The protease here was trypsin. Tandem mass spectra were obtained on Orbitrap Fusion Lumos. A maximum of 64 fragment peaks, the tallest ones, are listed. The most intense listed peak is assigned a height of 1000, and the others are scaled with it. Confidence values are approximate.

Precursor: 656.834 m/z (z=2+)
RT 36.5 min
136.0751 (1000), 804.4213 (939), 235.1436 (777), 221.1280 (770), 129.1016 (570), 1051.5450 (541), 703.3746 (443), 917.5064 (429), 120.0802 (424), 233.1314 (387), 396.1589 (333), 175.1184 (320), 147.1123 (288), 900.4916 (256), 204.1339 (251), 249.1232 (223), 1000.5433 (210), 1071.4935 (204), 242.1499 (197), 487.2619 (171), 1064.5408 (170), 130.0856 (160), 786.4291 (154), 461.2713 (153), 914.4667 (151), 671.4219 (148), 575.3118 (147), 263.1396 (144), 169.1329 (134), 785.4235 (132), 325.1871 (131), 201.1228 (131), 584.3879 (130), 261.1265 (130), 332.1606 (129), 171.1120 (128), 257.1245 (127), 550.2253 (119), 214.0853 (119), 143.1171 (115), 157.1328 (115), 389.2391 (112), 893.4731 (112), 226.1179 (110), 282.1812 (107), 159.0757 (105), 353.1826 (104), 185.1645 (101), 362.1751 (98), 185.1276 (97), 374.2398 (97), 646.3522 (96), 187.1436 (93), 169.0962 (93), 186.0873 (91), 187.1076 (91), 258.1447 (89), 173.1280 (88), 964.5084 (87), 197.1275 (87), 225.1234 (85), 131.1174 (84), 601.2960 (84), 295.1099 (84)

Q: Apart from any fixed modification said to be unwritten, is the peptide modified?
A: Yes. Present: oxidation on M3.

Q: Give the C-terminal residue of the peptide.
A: Lysine, K.

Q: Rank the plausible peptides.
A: {"TFM[+15.9949]ITGANSGIGK": "firm"}

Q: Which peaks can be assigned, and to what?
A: {"147.1123": "y1", "204.1339": "y2", "374.2398": "y4", "461.2713": "y5", "575.3118": "y6", "646.3522": "y7", "703.3746": "y8", "804.4213": "y9", "917.5064": "y10", "1064.5408": "y11", "249.1232": "b2", "396.1589": "b3", "129.1016": "y1-H2O", "130.0856": "y1-NH3", "187.1076": "y2-NH3", "1000.5433": "y11-CH4SO", "332.1606": "b3-CH4SO", "221.1280": "a2", "258.1447": "SGI internal", "362.1751": "M[+15.9949]IT internal", "120.0802": "immonium F"}

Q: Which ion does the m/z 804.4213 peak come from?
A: The annotation at m/z 804.4213 is y9, which stands for the last 9 residues (TGANSGIGK), charge 1+.

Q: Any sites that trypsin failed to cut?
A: No site was missed.